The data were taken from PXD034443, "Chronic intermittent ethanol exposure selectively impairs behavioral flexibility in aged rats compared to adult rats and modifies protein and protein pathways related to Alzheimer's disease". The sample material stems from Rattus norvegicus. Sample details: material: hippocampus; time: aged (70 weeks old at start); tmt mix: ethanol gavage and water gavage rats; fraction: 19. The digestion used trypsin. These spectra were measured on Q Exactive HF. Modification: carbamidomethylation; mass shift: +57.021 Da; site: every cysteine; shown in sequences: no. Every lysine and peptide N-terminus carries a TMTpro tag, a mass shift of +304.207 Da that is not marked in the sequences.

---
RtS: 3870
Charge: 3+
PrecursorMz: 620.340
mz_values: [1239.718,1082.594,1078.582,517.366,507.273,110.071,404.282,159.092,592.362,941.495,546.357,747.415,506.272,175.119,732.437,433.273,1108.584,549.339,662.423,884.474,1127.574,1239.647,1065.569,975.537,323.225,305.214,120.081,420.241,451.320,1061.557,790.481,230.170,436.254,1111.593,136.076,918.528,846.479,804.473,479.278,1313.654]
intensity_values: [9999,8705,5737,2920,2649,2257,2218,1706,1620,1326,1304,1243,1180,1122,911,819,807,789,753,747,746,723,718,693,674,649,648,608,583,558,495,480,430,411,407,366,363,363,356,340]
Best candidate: QLWWGHQIPAYR - 0.99
Elemental formula: C83[13C]7H128N22[15N]2O19
Monoisotopic mass: 1857.9963 Da
Share of listed intensity explained: 26%
Cleavages seen: 8 of 11
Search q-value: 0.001
Protein match: Valine--tRNA ligase, mitochondrial (Vars2, Q6MG21)
Protein positions: 526-537
Precursor neutral mass: 1857.998 Da
Identified fragments: 175.119 = y1 | 506.272 = y4 | 747.415 = y6 | 884.474 = y7 | 941.495 = y8 | 1127.574 = y9 | 1313.654 = y10 | 433.273 = b1 | 546.357 = b2 | 732.437 = b3 | 975.537 = b5 | 110.071 = H immonium | 136.076 = Y immonium | 159.092 = W immonium | 305.214 = intact tag